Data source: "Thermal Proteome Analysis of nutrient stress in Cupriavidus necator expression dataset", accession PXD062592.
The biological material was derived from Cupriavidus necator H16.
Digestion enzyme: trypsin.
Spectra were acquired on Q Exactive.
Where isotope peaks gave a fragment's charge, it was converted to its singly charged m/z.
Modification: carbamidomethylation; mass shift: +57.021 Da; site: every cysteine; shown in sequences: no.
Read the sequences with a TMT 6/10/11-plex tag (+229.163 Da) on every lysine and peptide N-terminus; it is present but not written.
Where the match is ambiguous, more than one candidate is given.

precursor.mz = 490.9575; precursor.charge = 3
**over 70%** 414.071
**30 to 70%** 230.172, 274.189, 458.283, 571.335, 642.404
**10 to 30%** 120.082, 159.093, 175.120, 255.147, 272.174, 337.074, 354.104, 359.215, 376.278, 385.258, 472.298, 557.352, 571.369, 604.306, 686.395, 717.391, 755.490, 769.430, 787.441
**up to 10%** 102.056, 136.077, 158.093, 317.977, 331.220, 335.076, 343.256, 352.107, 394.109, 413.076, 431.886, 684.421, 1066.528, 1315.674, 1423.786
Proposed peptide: EVVETIWLPR [99%]
Chemical formula: C66[13C]4H112N15[15N]O18 | Monoisotopic mass: 1469.8445 Da | Precursor mass error: +4.2 ppm | Intensity explained: 44% | Backbone bonds with an ion: 9 of 9 | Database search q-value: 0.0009 | Organism: Cupriavidus necator | Measured neutral mass: 1469.851 Da | Residues the ladder does not order: none
Peaks accounted for:
175.120	y1 +R
272.174	y2 +P
385.258	y3 +L
571.335	y4 +W
684.421	y5 +I
359.215	b1 +E
458.283	b2 +V
557.352	b3 +V
686.395	b4 +E
787.441	b5 +T
158.093	y1-NH3
255.147	y2-NH3
769.430	b5-H2O
331.220	a1
102.056	imm E
159.093	imm W
230.172	intact tag